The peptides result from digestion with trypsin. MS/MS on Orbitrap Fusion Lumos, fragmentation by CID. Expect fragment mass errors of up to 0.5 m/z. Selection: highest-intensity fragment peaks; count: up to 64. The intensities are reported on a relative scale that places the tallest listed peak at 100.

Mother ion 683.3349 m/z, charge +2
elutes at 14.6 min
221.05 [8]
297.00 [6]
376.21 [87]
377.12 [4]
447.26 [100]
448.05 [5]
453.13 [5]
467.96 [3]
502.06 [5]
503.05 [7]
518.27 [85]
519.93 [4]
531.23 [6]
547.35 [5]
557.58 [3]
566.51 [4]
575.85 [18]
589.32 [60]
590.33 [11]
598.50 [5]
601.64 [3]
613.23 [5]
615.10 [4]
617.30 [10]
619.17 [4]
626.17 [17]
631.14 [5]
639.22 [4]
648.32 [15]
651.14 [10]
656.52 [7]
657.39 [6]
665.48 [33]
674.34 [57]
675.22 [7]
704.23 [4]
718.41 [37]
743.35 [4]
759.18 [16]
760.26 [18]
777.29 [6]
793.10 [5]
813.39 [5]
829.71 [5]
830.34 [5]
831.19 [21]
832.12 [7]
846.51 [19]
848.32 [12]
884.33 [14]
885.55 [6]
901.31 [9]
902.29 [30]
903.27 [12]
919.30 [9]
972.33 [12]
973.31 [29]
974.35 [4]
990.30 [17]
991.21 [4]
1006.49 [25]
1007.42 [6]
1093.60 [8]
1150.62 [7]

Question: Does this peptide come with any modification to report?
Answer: Yes; carbamidomethylation on C5 and a TMT 6/10/11-plex tag on K11.

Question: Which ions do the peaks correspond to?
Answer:
376.21,y1+
377.12,y1+ isotope
447.26,y2+
502.06,b5-H2O+
503.05,b5-NH3+
518.27,y3+
547.35,y8++
575.85,y9++
589.32,y4+
590.33,y4+ isotope
617.30,y10-H2O++
626.17,y10++
631.14,b6-NH3+
648.32,b6+
674.34,precursor-H2O++
718.41,y5+
759.18,b7-H2O+
760.26,b7-NH3+
777.29,b7+
830.34,b8-H2O+
831.19,b8-NH3+
832.12,b8-NH3+ isotope
846.51,y6+
848.32,b8+
901.31,b9-H2O+
902.29,b9-NH3+
903.27,b9-NH3+ isotope
919.30,b9+
972.33,b10-H2O+
973.31,b10-NH3+
974.35,b10-NH3+ isotope
990.30,b10+
991.21,b10+ isotope
1006.49,y7+
1007.42,y7+ isotope
1093.60,y8+
1150.62,y9+

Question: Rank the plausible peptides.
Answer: {"NTGSC[Carbamidomethyl]QEAAAK[TMT6plex]": "near certain, 99%"}

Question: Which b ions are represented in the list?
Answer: b6, b7, b8, b9 and b10.

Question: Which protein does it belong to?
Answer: Serine palmitoyltransferase 2 (SPTLC2, O15270), residues 184 to 194.

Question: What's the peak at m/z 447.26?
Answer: Peak m/z 447.26 -> y2+: the last 2 residues (AK), charge 1+.

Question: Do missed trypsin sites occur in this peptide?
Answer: No.